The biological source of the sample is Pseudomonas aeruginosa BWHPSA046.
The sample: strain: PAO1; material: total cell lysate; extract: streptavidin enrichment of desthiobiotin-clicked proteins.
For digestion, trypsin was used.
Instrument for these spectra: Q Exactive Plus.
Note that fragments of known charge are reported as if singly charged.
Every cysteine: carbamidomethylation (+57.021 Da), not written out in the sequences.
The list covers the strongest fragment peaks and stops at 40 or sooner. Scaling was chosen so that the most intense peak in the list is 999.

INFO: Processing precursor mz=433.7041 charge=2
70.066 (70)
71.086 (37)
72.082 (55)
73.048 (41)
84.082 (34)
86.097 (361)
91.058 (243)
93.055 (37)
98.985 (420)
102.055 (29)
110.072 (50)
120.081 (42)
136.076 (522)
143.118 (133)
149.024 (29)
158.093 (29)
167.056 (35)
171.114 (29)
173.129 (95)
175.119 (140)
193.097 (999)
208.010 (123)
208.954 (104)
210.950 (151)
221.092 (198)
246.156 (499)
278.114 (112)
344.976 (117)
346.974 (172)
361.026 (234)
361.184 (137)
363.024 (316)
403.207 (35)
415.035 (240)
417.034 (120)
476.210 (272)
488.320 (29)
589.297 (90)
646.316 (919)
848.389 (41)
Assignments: 175.119 [y1]; 246.156 [y2]; 361.184 [y3]; 476.210 [y4]; 589.297 [y5]; 646.316 [y6]; 221.092 [b2]; 278.114 [b3]; 158.093 [y1-NH3]; 193.097 [a2]; 143.118 [internal GI-CO]; 171.114 [internal GI]; 86.097 [imm. L/I]; 136.076 [imm. Y]
Interpretation: GYGIDDAR [almost certain, 99%]
Elemental formula: C36H55N11O14
Calculated mass: 865.3930 Da
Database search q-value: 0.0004
Precursor neutral mass: 865.394 Da